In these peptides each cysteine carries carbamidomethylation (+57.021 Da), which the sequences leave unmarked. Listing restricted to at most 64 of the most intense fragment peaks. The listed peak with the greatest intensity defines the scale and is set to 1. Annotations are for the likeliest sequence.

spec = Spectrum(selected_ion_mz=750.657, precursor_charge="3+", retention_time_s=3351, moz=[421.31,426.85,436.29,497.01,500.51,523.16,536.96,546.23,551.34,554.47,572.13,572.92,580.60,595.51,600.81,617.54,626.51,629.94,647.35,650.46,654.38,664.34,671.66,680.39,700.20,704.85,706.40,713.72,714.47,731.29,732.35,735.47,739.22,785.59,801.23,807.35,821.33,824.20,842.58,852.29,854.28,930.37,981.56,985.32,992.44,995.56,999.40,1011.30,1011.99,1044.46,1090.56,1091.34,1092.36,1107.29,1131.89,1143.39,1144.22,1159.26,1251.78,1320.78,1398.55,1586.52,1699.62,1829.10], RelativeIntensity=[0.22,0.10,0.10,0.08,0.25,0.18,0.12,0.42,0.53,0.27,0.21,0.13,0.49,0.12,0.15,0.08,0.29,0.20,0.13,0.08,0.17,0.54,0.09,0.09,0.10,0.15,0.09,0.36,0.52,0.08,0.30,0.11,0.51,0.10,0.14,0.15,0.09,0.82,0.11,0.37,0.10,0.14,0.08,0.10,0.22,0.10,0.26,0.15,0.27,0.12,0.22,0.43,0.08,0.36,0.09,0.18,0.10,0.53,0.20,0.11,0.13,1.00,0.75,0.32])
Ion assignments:
| m/z | ion |
|---|---|
| 421.31 | y3 |
| 680.39 | y5 |
| 852.29 | y7 |
| 426.85 | y7++ |
| 999.40 | y8 |
| 500.51 | y8++ |
| 1159.26 | y9 |
| 580.60 | y9++ |
| 629.94 | y10++ |
| 713.72 | y12++ |
| 1586.52 | y13 |
| 1699.62 | y14 |
| 1011.30 | y17++ |
| 551.34 | b5 |
| 664.34 | b6 |
| 824.20 | b7 |
| 992.44 | b9 |
| 497.01 | b9++ |
| 1091.34 | b10 |
| 546.23 | b10++ |
| 626.51 | b11++ |
| 1398.55 | b12 |
| 700.20 | b12++ |
| 995.56 | b17++ |
| 647.35 | b6-NH3 |
| 807.35 | b7-NH3 |
| 523.16 | a5 |
| 1092.36 | b10 isotope |
First choice: NNPPQICPAVCFN(deam)GCVCNK
Estimated confidence: highly likely
Other candidates: n/a
Mods: deamidation on N13; Theoretical neutral mass: 2248.9486 Da; Intensity explained: 60%; Bonds covered: 11 of 18; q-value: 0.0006; Stretches of unproven order: P3-Q5, P8-A9, N13-G14, C15-V16, N18-K19

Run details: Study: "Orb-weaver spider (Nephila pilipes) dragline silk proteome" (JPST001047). Species of origin: Nephila pilipes. Conditions of this sample: material: dragline silk. Digestion protease: trypsin. Tandem mass spectra were obtained on LTQ Orbitrap. Low-resolution MS/MS; allow 0.5 m/z on fragment masses.